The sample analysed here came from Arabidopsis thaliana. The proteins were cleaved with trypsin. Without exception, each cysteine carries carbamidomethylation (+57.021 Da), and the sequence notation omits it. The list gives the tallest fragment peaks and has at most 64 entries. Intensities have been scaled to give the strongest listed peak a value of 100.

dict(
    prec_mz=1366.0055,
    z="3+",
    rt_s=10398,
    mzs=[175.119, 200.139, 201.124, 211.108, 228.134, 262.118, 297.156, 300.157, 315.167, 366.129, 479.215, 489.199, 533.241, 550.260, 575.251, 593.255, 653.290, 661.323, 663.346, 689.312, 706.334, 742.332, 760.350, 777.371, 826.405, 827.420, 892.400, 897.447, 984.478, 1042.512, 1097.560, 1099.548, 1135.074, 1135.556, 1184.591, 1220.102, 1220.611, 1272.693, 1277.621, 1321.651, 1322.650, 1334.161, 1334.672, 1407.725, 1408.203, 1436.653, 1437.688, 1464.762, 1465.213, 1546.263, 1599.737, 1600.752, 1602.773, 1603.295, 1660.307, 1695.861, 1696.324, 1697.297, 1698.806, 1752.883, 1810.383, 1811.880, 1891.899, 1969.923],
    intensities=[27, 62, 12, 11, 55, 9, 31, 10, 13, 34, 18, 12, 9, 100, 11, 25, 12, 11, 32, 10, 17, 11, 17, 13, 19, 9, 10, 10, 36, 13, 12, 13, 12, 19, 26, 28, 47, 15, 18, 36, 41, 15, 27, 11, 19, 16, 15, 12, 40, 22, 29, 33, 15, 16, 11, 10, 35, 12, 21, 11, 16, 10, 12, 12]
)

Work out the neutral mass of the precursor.
That works out to 4094.995 Da: (m/z − 1.00728) × 3.

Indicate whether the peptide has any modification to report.
Nope.

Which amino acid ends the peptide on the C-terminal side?
R = arginine.

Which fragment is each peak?
y(1): 175.12
a(2): 200.14
internal IS: 201.12
b(2)-NH3: 211.11
b(2): 228.13
internal NF: 262.12
b(3)-H2O: 297.16
internal DIA: 300.16
b(3): 315.17
internal SYD: 366.13
internal ISYD: 479.22
y(4)-NH3: 533.24
y(4): 550.26
b(5)-H2O: 575.25
b(5): 593.26
y(11)++: 661.32
y(5): 663.35
b(6)-NH3: 689.31
b(6): 706.33
b(7)-NH3: 760.35
b(7): 777.37
y(6): 826.41
b(8): 892.40
y(7): 897.45
y(8): 984.48
y(9): 1097.56
y(19)++: 1099.55
y(20)++: 1135.07
y(10): 1184.59
y(22)++: 1220.10
y(22)++ isotope: 1220.61
y(23)++: 1277.62
y(11): 1321.65
y(11) isotope: 1322.65
y(24)++: 1334.16
y(24)++ isotope: 1334.67
y(25)++: 1407.73
y(12): 1436.65
y(27)++: 1546.26
y(13): 1599.74
y(13) isotope: 1600.75
y(28)++: 1602.77
y(29)++: 1660.31
y(14): 1698.81
y(15): 1811.88

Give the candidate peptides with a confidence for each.
NISYDIADLYNFIDGLADLSALVYDHSISAYLPYDR, probability 99%